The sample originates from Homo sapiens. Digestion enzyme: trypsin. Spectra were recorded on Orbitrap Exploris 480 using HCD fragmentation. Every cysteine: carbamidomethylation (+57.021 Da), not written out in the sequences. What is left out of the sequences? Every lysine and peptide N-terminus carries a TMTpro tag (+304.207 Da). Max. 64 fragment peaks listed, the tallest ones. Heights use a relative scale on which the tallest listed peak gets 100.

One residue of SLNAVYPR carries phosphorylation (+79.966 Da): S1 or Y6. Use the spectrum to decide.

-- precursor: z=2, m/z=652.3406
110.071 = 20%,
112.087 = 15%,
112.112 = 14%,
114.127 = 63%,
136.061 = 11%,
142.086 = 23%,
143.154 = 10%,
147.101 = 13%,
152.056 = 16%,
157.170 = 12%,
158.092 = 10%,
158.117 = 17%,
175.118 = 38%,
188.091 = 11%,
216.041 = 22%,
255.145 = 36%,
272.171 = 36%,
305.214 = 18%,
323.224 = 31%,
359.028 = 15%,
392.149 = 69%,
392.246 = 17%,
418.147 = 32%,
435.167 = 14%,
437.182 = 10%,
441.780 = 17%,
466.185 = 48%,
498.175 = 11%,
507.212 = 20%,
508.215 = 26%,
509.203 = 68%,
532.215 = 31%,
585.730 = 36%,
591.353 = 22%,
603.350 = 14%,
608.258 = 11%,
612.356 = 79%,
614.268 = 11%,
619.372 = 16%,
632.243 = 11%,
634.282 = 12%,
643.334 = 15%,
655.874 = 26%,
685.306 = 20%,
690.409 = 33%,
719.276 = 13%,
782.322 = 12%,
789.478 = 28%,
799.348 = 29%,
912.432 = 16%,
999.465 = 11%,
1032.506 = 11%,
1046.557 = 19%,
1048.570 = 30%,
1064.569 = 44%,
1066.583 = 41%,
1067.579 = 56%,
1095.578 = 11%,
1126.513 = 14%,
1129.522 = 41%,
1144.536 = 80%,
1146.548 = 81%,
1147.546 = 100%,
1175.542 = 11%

The modified site is Y6, giving SLNAVY(ph)PR. Modification at Y6 explains b4 at 690.409, b5 at 789.478 and y6 at 799.348; modification at S1 does not.

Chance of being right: 99%
Marked peaks: Imm-R-17 at 112.09; y1-17 at 158.09; y1 at 175.12; Imm-Y(ph) at 216.04; y2-17 at 255.15; y2 at 272.17; whole tag at 305.21; b1 at 392.25; y3-17 at 498.18; parent-98^2 at 603.35; y4 at 614.27; b3 at 619.37; parent-18^2 at 643.33; y5 at 685.31; b4 at 690.41; y6-17 at 782.32; b5 at 789.48; y6 at 799.35; y7 at 912.43; b6 at 1032.51